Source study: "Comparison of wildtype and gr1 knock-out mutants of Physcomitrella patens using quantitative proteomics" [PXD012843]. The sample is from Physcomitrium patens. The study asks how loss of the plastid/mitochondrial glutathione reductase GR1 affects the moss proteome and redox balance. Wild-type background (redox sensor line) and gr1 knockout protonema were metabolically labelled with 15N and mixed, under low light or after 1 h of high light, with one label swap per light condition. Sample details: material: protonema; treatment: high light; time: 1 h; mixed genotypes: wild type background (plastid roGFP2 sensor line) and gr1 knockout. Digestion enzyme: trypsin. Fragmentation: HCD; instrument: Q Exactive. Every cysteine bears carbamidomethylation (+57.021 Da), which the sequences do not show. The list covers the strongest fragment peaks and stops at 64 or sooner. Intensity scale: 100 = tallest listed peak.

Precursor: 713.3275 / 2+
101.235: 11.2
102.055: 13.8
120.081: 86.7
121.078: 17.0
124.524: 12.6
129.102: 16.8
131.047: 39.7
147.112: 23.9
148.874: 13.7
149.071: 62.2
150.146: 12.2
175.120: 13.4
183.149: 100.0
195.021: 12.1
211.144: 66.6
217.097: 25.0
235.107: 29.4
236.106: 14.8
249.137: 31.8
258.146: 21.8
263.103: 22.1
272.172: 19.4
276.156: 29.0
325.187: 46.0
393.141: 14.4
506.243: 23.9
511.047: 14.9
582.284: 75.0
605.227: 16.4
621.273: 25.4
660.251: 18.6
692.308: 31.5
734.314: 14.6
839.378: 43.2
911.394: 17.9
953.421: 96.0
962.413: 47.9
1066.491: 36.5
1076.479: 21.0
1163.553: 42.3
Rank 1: FDPLNFADTEEK
Confidence: 0.99
PTMs: none
Elemental formula: C64H92N14O23
Calculated mass: 1424.6460 Da
Share of listed intensity explained: 62%
Backbone bonds with an ion: 8 of 11
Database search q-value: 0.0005
From protein: Chlorophyll a-b binding protein, chloroplastic (LOC112281442, A9U3M1)
Residues: 230-241
Organism: Physcomitrium patens
Neutral mass: 1424.640 Da
Fragment matches: 147.112 (y1) | 276.156 (y2) | 506.243 (y4) | 621.273 (y5) | 692.308 (y6) | 839.378 (y7) | 953.421 (y8) | 1163.553 (y10) | 582.284 (y10(2+)) | 263.103 (b2) | 129.102 (y1-H2O) | 258.146 (y2-H2O) | 235.107 (a2) | 183.149 (int PL-CO) | 211.144 (int PL) | 325.187 (int PLN) | 102.055 (immonium E) | 120.081 (immonium F)